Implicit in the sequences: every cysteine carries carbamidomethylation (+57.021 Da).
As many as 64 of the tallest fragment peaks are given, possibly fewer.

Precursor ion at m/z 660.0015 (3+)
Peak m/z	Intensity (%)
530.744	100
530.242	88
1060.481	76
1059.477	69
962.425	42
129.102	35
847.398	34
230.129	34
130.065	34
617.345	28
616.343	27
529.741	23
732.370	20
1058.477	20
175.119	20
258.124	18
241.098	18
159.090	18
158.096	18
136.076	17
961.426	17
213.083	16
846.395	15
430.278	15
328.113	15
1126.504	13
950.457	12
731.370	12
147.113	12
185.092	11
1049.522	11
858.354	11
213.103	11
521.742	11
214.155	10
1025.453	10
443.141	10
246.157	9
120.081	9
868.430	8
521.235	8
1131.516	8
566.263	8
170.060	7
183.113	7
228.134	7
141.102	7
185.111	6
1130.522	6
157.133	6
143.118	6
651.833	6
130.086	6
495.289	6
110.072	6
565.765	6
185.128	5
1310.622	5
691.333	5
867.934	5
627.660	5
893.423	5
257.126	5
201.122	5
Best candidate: LNQQIAALTDENDNYKK (prob. 0.90)
PTMs: none
Chemical formula: C84H136N24O31
Precursor error: +1.2 ppm
Cleavages seen: 6 of 16
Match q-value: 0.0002
From protein: Nucleoprotein TPR (GEV33_006756, A0A8J6LCZ2)
Protein's organism: Tenebrio molitor
Precursor neutral mass: 1976.983 Da
Peak labels: y1-H2O at 129.102; y1-NH3 at 130.086; Imm-Y at 136.076; y1 at 147.113; b2 at 228.134; y12²⁺ at 691.333; y8 at 1025.453; y9 at 1126.504; y11 at 1310.622

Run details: Sample from Tenebrio molitor. The sample: material: ovary; time: 1 days post-eclosion. The enzyme used for digestion was trypsin. Instrument: Q Exactive HF (fragmentation by HCD).